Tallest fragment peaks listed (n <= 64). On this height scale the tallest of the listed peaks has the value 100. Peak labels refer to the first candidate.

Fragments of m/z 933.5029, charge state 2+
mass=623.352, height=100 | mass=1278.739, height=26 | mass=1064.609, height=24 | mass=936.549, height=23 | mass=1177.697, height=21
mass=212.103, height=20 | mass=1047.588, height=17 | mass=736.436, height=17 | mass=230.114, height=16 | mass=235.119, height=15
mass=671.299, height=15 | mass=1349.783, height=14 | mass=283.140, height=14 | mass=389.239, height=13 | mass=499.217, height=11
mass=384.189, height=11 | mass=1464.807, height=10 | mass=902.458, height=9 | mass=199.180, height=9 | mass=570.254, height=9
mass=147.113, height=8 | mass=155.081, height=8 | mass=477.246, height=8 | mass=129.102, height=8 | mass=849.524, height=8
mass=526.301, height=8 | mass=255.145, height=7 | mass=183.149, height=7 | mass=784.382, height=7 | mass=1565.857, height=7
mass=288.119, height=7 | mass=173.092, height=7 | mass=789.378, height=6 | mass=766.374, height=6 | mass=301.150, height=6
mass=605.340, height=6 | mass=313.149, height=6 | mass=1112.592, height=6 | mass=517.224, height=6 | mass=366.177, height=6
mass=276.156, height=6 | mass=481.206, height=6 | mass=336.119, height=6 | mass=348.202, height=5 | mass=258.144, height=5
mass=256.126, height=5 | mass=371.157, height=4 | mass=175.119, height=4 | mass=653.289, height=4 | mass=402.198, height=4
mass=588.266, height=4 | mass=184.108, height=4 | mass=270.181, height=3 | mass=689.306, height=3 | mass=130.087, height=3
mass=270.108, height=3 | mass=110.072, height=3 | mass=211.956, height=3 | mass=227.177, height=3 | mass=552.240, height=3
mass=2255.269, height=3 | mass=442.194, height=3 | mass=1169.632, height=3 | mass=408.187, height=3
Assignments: 110.072 -> imm(H); 129.102 -> y1-18; 130.087 -> y1-17; 147.113 -> y1; 155.081 -> int TA-18; 173.092 -> int TA; 199.180 -> int LL-28; 212.103 -> b3-18; 227.177 -> int LL; 230.114 -> b3; 235.119 -> int PH; 258.144 -> y2-18; 270.108 -> int ATD-18; 276.156 -> y2; 283.140 -> b4-18; 288.119 -> int ATD; 301.150 -> b4; 348.202 -> int LPH; 384.189 -> b5-18; 389.239 -> y3; 402.198 -> b5; 477.246 -> int PHLE; 499.217 -> b6-18; 517.224 -> b6; 526.301 -> y4; 570.254 -> b7-18; 588.266 -> b7; 605.340 -> y5-18; 623.352 -> y5; 671.299 -> b8-18; 689.306 -> b8; 736.436 -> y6; 784.382 -> b9-18; 849.524 -> y7; 936.549 -> y8; 1047.588 -> y9-17; 1064.609 -> y9; 1177.697 -> y10; 1278.739 -> y11; 1349.783 -> y12; 1464.807 -> y13; 1565.857 -> y14
Suggested sequence: AGTATDATIQSLLPHLEK
Conf.: 99%
PTMs: none | Elemental formula: C81H136N22O28 | Calculated monoisotopic mass: 1864.9894 Da | Precursor mass error: +1.0 ppm | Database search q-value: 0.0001 | Source protein: 6-phosphogluconate dehydrogenase, NADP(+)-dependent, decarboxylating (gndA, P80859) | Protein positions: 76-93

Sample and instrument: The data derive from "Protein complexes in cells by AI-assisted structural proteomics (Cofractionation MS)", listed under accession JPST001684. The sample analysed here came from Bacillus subtilis subsp. subtilis str. 168. Protein cleavage by trypsin. Instrument | Q Exactive.